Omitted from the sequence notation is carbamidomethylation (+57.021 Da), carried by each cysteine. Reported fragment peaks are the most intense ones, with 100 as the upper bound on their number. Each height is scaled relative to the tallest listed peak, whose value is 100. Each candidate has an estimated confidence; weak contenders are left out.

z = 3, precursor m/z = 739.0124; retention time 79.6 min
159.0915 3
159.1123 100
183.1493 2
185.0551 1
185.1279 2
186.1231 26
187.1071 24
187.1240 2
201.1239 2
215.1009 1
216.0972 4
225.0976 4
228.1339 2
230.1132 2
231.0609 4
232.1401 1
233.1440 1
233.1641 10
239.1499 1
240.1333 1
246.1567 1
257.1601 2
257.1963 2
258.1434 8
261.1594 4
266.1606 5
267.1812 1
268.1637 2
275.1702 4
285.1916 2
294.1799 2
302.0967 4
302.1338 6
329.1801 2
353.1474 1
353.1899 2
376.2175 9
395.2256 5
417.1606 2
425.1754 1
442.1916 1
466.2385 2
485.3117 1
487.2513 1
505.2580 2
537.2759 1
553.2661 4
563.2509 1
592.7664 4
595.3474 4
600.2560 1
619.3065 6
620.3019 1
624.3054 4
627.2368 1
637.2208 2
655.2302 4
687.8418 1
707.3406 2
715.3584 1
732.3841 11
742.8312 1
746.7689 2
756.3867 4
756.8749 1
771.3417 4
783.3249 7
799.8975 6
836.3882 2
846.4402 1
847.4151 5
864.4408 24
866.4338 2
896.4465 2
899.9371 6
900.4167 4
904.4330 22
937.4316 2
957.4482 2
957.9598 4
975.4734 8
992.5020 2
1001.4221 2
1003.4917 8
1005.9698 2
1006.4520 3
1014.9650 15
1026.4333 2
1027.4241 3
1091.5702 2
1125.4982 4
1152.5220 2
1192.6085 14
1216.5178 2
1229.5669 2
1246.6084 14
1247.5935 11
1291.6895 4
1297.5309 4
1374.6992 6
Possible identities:
  SVDDAESHKGWVGDINETQK (prob. 99%)
PTMs: none
Monoisotopic mass: 2214.0189 Da
Matched intensity: 63%
Bond coverage: 16 of 19
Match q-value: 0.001
Peptide ends: one end was not made by the enzyme
Residues the ladder does not order: S1-V2, A5-E6, Q19-K20
Peak assignments: immonium W (159.0915) | a2 (159.1123) | internal KG (186.1231) | b2 (187.1071) | internal KG 13C (187.1240) | internal VD (215.1009) | internal SH (225.0976) | internal IN (228.1339) | internal TQ (230.1132) | internal DD (231.0609) | y2-H2O (257.1601) | y2-NH3 (258.1434) | internal HK (266.1606) | y2 (275.1702) | internal DDA (302.0967) | b3 (302.1338) | internal SHK (353.1899) | y3 (376.2175) | b4 (417.1606) | internal AESH (425.1754) | y4-H2O (487.2513) | y4 (505.2580) | y5 (619.3065) | y6-NH3 (715.3584) | y6 (732.3841) | y13^2 (756.3867) | y14^2 (799.8975) | y7 (847.4151) | y16^2 (899.9371) | y8 (904.4330) | y17^2 (957.4482) | y9 (1003.4917) | y18-H2O^2 (1005.9698) | y18-NH3^2 (1006.4520) | y18^2 (1014.9650) | b10 (1026.4333) | y11-NH3 (1229.5669) | y11 (1246.6084) | y12 (1374.6992)

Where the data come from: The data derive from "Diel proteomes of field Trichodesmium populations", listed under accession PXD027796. Conditions of this sample: organism: Trichodesmium; material: colonies of mixed morphology; setting: open ocean surface, subtropical Atlantic; extract: SDS protein extract, tryptic digest. Enzyme: trypsin. Spectrometer: Q Exactive HF.